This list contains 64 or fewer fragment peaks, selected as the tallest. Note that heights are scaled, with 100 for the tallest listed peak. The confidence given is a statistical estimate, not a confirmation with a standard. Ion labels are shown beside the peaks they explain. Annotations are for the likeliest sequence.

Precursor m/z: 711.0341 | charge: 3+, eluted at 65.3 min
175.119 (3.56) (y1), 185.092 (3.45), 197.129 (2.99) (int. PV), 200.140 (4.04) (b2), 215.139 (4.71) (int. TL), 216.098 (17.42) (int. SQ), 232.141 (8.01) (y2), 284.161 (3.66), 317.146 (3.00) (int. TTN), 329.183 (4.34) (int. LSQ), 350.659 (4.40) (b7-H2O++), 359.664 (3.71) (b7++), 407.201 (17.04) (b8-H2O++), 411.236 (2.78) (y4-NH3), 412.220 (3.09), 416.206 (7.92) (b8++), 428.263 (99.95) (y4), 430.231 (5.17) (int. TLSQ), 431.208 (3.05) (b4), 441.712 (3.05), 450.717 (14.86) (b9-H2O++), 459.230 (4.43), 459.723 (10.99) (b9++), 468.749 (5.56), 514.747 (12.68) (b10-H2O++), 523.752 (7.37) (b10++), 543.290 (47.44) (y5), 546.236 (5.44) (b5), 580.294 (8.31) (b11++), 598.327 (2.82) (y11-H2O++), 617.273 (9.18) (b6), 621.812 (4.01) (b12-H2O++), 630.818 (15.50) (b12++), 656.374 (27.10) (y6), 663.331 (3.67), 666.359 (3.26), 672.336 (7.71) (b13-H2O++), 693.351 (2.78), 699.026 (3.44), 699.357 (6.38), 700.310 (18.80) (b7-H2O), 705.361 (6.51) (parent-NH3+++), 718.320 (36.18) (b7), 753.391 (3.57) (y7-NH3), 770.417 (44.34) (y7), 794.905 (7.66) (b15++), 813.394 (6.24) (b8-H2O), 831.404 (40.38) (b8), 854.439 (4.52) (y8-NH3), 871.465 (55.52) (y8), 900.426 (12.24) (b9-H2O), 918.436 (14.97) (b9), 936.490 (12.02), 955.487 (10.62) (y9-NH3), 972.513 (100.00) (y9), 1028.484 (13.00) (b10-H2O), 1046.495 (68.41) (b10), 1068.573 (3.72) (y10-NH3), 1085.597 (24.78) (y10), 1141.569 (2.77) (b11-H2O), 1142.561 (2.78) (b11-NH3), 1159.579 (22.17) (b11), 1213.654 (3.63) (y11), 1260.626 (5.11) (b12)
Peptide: KAC[+57.0215]ADATLSQITTNIDPVGR [near certain, 99%]
Monoisotopic mass: 2130.0739 Da
Intensity explained: 94%
Cleavages seen: 16 of 19
Species: Cricetulus griseus
Neutral mass: 2130.080 Da
Stretches of unproven order: K1-A2, C3-A4, P17-V18

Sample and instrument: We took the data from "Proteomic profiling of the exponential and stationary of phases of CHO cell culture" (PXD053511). Organism(s): Cricetulus griseus. Sample details: strain: CHO-K1GS (non-antibody producing); material: cell pellet; medium: CD FortiCHO with 4 mM L-glutamine; treatment: cycloheximide before harvest; dose: 100 µg/ml for 5 min; time: 96 h (exponential phase). The digest was prepared with trypsin. Setup: Orbitrap Eclipse, HCD.